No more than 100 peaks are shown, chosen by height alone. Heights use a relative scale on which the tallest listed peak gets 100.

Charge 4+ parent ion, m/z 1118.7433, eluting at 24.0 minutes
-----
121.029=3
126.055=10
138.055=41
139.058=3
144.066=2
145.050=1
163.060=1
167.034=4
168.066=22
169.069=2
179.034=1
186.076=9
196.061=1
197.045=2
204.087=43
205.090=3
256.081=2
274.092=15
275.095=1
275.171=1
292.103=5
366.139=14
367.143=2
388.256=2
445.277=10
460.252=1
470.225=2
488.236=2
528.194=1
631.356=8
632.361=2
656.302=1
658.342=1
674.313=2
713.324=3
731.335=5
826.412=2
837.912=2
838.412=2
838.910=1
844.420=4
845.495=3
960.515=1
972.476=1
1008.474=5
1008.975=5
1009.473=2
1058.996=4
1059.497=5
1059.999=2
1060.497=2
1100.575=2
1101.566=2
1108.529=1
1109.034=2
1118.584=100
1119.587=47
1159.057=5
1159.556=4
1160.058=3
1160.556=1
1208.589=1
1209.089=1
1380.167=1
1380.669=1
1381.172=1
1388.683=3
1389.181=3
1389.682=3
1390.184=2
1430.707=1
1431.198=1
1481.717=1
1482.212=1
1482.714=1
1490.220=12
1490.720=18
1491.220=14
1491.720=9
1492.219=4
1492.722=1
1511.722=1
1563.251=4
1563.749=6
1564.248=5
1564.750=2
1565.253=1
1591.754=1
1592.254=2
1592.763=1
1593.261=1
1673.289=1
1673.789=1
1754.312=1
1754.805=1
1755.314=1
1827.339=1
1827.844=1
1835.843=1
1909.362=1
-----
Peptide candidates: not identified
Precursor neutral mass: 4470.944 Da

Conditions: Taxon: Homo sapiens. Recorded for this sample: material: sputum. Protein digestion was performed with trypsin. MS instrument: Q Exactive HF.